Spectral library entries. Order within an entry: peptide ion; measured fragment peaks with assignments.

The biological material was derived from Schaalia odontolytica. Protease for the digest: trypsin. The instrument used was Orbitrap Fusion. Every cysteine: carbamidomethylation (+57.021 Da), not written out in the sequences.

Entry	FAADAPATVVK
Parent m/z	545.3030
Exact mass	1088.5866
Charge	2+
|| MZ || INTENSITY || ion ||
|| 120.081 || 709 || imm(F) ||
|| 147.113 || 84 || y1 ||
|| 171.112 || 130 ||  ||
|| 175.119 || 151 ||  ||
|| 191.118 || 470 || a2 ||
|| 201.123 || 765 ||  ||
|| 205.097 || 145 ||  ||
|| 219.113 || 431 || b2 ||
|| 229.118 || 190 ||  ||
|| 240.134 || 96 || int. APA ||
|| 243.133 || 106 ||  ||
|| 262.118 || 138 ||  ||
|| 285.156 || 103 ||  ||
|| 304.162 || 158 ||  ||
|| 313.151 || 83 ||  ||
|| 354.166 || 115 ||  ||
|| 375.202 || 160 ||  ||
|| 405.214 || 96 ||  ||
|| 474.266 || 356 ||  ||
|| 518.291 || 208 ||  ||
|| 537.276 || 86 ||  ||
|| 575.375 || 151 ||  ||
|| 585.298 || 113 ||  ||
|| 603.309 || 407 ||  ||
|| 614.387 || 541 || y6 ||
|| 646.413 || 185 ||  ||
|| 647.329 || 295 ||  ||
|| 648.342 || 97 ||  ||
|| 685.424 || 375 || y7 ||
|| 718.371 || 514 ||  ||
|| 750.378 || 340 ||  ||
|| 761.441 || 662 ||  ||
|| 800.452 || 492 || y8 ||
|| 831.457 || 306 ||  ||
|| 844.473 || 97 ||  ||
|| 862.487 || 806 ||  ||
|| 871.489 || 999 || y9 ||
|| 878.434 || 259 ||  ||
|| 889.459 || 93 ||  ||
|| 942.520 || 225 || y10 ||
//
Posterior probability: 99%